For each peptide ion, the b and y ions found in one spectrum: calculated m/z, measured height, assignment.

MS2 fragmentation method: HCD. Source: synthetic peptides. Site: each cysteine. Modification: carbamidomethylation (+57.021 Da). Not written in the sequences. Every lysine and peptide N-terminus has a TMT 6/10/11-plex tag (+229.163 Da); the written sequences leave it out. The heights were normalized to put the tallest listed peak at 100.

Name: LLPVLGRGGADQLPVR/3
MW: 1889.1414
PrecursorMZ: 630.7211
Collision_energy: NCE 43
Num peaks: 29
175.119 71 y1
274.187 4 y2
343.254 74 b1
371.240 29 y3
456.338 100 b2
484.324 9 y4
489.837 5 b7^2
534.799 1 y10^2
553.391 7 b3
563.310 3 y11^2
582.377 2 b10^2
612.383 55 y5
619.852 3 y12^2
639.890 63 b11^2
652.460 27 b4
669.386 1 y13^2
703.919 26 b12^2
717.912 17 y14^2
727.410 6 y6
760.462 7 b13^2
765.544 5 b5
774.454 8 y15^2
798.447 2 y7
808.988 1 b14^2
822.565 3 b6
855.468 4 y8
858.522 3 b15^2
912.490 17 y9
1278.773 2 b11

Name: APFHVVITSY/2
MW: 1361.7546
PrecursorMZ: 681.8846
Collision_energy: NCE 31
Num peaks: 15
182.081 3 y1
269.113 7 y2
301.207 3 b1
370.161 3 y3
391.232 100 b5^2
440.766 68 b6^2
483.245 1 y4
497.308 16 b7^2
545.328 25 b3
547.832 3 b8^2
591.348 3 b9^2
682.387 49 b4
781.456 16 b5
880.524 11 b6
993.608 4 b7

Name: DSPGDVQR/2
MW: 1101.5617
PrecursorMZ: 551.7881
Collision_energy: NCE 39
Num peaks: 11
175.119 46 y1
303.178 5 y2
345.197 26 b1
402.246 74 y3
432.229 21 b2
586.303 5 b4
671.347 15 y6
701.330 100 b5
758.379 44 y7
800.399 15 b6
928.457 10 b7

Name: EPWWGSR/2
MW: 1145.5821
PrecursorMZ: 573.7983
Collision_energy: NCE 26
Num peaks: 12
175.119 24 y1
262.151 3 y2
319.172 5 y3
359.213 100 b1
394.696 3 y6^2
456.266 3 b2
505.252 3 y4
642.345 21 b3
788.384 89 y6
828.424 18 b4
885.446 10 b5
972.478 14 b6